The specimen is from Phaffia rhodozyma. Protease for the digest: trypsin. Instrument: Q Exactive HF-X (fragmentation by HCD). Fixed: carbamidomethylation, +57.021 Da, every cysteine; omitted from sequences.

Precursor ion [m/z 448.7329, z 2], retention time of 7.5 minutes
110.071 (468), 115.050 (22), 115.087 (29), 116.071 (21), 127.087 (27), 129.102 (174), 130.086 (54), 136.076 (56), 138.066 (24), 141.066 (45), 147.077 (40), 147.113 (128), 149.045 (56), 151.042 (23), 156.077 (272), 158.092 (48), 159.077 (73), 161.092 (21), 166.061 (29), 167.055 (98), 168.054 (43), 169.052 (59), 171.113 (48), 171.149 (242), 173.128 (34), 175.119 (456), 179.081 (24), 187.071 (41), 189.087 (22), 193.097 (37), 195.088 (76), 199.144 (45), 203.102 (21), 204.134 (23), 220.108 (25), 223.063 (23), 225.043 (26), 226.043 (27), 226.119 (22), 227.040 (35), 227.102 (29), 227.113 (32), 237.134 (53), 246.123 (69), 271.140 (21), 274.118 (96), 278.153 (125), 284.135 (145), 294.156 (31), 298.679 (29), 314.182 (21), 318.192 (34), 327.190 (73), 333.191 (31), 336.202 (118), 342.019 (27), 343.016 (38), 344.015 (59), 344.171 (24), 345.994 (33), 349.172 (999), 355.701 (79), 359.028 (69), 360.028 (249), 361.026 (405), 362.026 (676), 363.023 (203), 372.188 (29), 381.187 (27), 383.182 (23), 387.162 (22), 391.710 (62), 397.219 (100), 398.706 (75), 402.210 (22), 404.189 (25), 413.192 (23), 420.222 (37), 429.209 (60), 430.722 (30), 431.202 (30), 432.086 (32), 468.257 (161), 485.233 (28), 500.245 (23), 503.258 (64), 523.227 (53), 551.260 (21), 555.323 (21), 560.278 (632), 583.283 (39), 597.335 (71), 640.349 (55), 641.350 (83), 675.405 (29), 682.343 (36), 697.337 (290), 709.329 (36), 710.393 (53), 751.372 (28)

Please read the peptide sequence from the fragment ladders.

With a charge of 2+, the precursor at m/z 448.7329 amounts to 895.451 Da as a neutral molecule.

Take water plus a proton (19.018) as the start and read the y series from the C-terminus:
y1 156.077: +137.059 = H
y2 227.113: +71.036 = A
y3 284.135: +57.022 = G
y4 397.219: +113.084 = L/I
y5 468.257: +71.038 = A
y? 710.393: +242.136 = maybe E + L/I, or K + N; order not shown
From the final y ion to the whole peptide (MH+): 186.07 = maybe W, or A + D, or E + G; order not shown

For the b series, read from the N-terminus and start from a proton (1.007):
b? 187.071: +186.064 = maybe W, or A + D, or E + G; order not shown
b? 429.209: +242.138 = maybe E + L/I, or K + N; order not shown
b? 500.245: +71.036 = A

The steps fix (186.064 Da)(242.138 Da)ALGAH, where a mass stands for residues that they leave open. L = Leu or Ile.

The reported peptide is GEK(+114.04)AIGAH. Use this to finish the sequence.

186.064: GE, 186.064 by calculation
242.138: K(+114.04), 242.138 by calculation
Its calculated mass is 895.451 Da, and the precursor gives 895.451.

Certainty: 0.99
What each peak is: imm. H = 110.071, y1-H2O = 138.066, y1 = 156.077, a2 = 159.077, b2 = 187.071, y2 = 227.113, y3 = 284.135, y6²⁺ = 355.701, y4 = 397.219, y7²⁺ = 420.222, b3 = 429.209, y5 = 468.257, b4 = 500.245, y6 = 710.393
Likely also present: VVHGVNDR [z=2] - y1 = 175.119, b2 = 199.144, b3 = 336.202, y3 = 404.189, y4 = 503.258, y5 = 560.278, y6 = 697.337